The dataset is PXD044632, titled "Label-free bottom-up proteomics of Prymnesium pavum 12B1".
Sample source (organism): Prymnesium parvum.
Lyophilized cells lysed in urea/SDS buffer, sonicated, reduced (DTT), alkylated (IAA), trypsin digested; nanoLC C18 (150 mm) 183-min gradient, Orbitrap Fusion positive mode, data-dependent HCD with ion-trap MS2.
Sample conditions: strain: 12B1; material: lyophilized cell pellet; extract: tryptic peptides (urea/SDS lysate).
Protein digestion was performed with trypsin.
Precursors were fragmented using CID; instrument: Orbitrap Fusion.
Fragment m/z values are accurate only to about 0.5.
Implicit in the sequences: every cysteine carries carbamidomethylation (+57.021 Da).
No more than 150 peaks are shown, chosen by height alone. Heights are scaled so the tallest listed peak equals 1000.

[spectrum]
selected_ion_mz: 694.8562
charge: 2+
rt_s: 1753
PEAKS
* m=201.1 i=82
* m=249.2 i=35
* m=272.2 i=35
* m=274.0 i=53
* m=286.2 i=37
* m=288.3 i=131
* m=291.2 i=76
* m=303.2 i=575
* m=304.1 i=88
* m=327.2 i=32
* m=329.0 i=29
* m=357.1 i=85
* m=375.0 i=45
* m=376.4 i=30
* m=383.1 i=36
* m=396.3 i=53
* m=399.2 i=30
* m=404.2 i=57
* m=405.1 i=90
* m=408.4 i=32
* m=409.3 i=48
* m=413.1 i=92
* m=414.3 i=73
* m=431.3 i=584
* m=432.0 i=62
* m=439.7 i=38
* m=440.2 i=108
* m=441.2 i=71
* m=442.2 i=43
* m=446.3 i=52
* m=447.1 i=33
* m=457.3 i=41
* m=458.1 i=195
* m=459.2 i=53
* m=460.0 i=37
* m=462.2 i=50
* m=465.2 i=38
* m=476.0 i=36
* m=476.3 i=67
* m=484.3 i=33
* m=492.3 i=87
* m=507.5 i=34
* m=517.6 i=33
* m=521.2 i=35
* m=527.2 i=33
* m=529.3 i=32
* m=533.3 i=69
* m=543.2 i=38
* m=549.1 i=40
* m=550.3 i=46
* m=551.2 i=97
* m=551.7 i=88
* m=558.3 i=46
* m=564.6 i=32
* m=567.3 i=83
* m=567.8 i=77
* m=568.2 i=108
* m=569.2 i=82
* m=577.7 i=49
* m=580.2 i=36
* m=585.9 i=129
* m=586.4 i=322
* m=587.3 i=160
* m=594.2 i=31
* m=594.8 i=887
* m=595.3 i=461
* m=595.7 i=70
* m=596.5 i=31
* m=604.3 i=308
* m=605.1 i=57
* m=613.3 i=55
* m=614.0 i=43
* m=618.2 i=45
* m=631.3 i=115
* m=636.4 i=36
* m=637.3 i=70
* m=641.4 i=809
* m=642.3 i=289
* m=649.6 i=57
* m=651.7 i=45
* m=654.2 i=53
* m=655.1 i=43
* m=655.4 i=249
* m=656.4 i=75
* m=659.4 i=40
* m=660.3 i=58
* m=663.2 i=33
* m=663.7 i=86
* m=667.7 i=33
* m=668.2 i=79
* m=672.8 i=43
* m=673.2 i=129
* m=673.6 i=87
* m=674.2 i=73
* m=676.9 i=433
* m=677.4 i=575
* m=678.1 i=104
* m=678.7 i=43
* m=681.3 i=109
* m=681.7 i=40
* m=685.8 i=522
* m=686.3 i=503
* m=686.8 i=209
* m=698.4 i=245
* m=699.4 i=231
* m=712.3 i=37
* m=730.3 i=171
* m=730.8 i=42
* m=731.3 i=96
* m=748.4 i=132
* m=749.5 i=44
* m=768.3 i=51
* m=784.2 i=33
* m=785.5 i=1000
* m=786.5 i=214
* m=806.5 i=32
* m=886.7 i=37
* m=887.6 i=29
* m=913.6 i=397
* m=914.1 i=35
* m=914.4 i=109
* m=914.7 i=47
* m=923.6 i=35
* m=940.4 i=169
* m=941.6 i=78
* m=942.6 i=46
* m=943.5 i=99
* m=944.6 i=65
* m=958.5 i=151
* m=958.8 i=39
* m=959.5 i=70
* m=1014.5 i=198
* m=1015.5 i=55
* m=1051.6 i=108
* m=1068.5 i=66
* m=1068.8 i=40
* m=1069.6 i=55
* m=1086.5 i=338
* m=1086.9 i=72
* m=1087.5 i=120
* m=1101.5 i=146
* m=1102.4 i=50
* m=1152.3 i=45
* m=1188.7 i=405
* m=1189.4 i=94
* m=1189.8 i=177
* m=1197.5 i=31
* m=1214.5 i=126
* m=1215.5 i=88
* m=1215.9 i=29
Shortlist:
#1 TVSSTQSGPLQQR	0.99
PTMs: none
Elemental formula: C56H97N19O22
Calculated monoisotopic mass: 1387.7056 Da
Bond coverage: 10 of 12
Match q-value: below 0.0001
Protein: Uncharacterized protein (AB1Y20_010262, A0AB34K8E2)
Position in protein: 399-411
Protein's organism: Prymnesium parvum
Observed mass: 1387.698 Da
Residues whose order the peaks leave open: T1-V2, P9-L10
Interpreted peaks:
201.1: b2
286.2: y2-NH3
288.3: b3
303.2: y2
357.1: b4-H2O
413.1: y3-H2O
431.3: y3
458.1: b5-H2O
459.2: b5-H2O 13C
476.3: b5
551.2: y10++
594.8: y11++
604.3: b6
605.1: b6 13C
641.4: y5
642.3: y5 13C
685.8: precursor-H2O++
698.4: y6
730.3: b8-H2O
748.4: b8
749.5: b8 13C
785.5: y7
786.5: y7 13C
913.6: y8
940.4: b10-H2O
941.6: b10-H2O 13C
958.5: b10
1014.5: y9
1015.5: y9 13C
1068.5: b11-H2O
1086.5: b11
1101.5: y10
1102.4: y10 13C
1188.7: y11
1214.5: b12
1215.5: b12 13C